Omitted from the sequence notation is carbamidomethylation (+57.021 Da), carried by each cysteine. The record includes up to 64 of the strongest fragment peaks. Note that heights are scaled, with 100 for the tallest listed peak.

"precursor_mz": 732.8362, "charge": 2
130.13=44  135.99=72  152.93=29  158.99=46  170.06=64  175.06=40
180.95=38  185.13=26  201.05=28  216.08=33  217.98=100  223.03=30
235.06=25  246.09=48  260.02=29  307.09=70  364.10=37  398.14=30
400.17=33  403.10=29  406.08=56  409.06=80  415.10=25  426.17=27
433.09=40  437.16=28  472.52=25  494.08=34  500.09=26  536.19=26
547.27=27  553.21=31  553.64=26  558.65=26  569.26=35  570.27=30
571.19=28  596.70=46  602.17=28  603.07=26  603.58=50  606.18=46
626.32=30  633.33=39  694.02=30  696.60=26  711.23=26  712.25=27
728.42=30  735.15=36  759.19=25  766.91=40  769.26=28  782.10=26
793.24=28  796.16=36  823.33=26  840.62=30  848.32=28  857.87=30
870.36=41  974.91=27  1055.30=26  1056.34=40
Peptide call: NMYWTSLYVCK, probability 99%
Chemical formula: C67H97N15O18S2 | Theoretical neutral mass: 1463.6577 Da | Mass error: +0.1 ppm | Backbone bonds with an ion: 7 of 10 | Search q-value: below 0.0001 | Order not shown by the fragments: N1-M2, S6-L7, C10-K11
Interpreted peaks: {"135.99": "immonium Y", "158.99": "immonium W", "217.98": "a(2)+", "246.09": "b(2)+", "307.09": "y(2)+", "406.08": "y(3)+", "409.06": "b(3)+", "569.26": "y(4)+", "769.26": "y(6)+", "870.36": "y(7)+", "1056.34": "y(8)+"}

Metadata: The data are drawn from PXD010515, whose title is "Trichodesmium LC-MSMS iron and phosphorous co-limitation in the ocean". Taxon: Trichodesmium erythraeum IMS101. Experimental condition: strain: IMS101. Protease used: trypsin. These spectra were measured on Orbitrap Fusion. Fragment masses are of low resolution, good to about 0.5 m/z.